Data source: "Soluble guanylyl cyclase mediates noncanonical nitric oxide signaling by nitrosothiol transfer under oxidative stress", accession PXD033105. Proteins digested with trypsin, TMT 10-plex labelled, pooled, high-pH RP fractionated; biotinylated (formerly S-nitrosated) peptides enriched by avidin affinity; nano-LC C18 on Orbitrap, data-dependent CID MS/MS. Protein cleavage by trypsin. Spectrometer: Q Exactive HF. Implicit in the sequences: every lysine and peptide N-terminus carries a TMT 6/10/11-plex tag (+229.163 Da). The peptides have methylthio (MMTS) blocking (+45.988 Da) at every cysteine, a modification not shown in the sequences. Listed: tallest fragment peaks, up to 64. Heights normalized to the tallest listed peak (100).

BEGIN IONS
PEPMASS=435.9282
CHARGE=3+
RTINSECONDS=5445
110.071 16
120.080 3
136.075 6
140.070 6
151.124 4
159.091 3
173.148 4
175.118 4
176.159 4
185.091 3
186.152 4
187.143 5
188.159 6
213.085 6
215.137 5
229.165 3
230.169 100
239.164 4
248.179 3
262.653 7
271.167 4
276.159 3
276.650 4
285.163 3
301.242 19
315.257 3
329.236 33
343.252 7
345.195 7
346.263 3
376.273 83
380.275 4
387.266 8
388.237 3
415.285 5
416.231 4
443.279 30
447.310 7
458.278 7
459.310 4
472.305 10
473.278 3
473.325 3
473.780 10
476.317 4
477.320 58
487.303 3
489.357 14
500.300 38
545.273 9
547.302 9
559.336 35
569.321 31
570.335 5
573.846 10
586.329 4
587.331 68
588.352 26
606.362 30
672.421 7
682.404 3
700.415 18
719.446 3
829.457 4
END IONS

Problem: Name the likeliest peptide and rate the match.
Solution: VNGSLETK - 0.99

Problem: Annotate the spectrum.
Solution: intact tag = 230.169, y1 = 376.273, b4 = 587.331, y2 = 477.320, b3 = 500.300, a4 = 559.336, b1 = 329.236, b4-H2O = 569.321, y3 = 606.362, b2 = 443.279, y3-H2O = 588.352, a1 = 301.242, b5 = 700.415, a3 = 472.305, a5 = 672.421, a2 = 415.285, y2++ = 239.164, b6 = 829.457, y2-H2O = 459.310, y4 = 719.446, b5-H2O = 682.404